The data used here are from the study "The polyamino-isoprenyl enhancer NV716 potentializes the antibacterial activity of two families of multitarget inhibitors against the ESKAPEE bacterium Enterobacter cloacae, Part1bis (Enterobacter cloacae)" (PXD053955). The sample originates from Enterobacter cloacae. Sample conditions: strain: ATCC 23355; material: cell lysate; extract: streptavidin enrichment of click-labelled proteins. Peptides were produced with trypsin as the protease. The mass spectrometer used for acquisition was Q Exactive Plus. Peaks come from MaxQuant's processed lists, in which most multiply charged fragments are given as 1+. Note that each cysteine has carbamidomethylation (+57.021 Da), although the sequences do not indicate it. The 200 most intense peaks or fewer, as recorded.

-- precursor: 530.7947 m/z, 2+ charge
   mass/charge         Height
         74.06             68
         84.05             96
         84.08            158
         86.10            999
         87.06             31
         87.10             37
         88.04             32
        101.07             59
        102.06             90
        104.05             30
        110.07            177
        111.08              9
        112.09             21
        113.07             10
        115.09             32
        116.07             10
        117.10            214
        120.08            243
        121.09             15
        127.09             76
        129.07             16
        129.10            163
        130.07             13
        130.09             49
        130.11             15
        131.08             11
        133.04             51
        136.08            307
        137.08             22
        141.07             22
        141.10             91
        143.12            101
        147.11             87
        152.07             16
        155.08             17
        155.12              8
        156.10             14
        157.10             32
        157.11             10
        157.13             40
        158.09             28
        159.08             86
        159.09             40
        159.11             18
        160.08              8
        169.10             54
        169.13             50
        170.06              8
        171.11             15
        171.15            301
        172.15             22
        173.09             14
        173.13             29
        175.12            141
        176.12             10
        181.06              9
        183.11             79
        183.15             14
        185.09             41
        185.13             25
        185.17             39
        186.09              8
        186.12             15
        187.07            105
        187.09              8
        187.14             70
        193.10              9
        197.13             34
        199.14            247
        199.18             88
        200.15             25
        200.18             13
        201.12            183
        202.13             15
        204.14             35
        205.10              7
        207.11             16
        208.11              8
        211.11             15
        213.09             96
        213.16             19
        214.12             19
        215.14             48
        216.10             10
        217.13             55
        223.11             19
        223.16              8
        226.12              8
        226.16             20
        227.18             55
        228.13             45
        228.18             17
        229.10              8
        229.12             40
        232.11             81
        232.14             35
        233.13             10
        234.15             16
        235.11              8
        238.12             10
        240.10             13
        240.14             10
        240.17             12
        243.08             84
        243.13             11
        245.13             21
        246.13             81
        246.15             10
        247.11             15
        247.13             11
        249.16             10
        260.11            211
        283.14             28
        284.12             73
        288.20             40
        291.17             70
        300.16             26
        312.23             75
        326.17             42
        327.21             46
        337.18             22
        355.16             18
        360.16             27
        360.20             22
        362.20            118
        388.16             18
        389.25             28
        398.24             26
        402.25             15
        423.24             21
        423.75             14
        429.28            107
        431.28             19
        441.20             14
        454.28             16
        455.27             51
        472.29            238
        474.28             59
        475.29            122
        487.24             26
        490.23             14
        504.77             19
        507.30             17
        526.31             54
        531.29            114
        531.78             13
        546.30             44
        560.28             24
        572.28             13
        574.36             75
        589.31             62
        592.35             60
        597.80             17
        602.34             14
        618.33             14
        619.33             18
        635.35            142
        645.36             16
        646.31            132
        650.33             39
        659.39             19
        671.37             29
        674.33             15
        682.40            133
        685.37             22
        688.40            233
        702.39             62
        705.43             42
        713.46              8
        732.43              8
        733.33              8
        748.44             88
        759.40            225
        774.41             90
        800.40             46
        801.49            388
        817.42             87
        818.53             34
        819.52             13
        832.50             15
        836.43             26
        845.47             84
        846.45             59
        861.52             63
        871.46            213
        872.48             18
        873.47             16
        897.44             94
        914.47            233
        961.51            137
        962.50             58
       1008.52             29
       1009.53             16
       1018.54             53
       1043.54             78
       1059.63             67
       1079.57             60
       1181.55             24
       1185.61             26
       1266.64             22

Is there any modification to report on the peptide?
No modification to report.

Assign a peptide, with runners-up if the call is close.
VCLNVLAGSK (prob. 99%)

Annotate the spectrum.
147.11 = y_1+ | 234.15 = y_2+ | 291.17 = y_3+ | 362.20 = y_4+ | 475.29 = y_5+ | 574.36 = y_6+ | 688.40 = y_7+ | 801.49 = y_8+ | 961.51 = y_9+ | 260.11 = b_2+ | 487.24 = b_4+ | 914.47 = b_9+ | 129.10 = y_1-H2O+ | 130.09 = y_1-NH3+ | 671.37 = y_7-NH3+ | 232.11 = a_2+ | 216.10 = int AGS | 327.21 = int LNV | 388.16 = int CLN | 84.08 = imm(K-NH3) | 86.10 = imm(L/I) | 87.06 = imm(N) | 133.04 = imm(C(cam)) | 87.10 = imm(L/I) 13C | 130.11 = y_1-H2O+ 13C

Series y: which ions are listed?
y1, y2, y3, y4, y5, y6, y7, y8 and y9.

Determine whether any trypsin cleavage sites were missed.
None were missed.

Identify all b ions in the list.
b2, b4 and b9.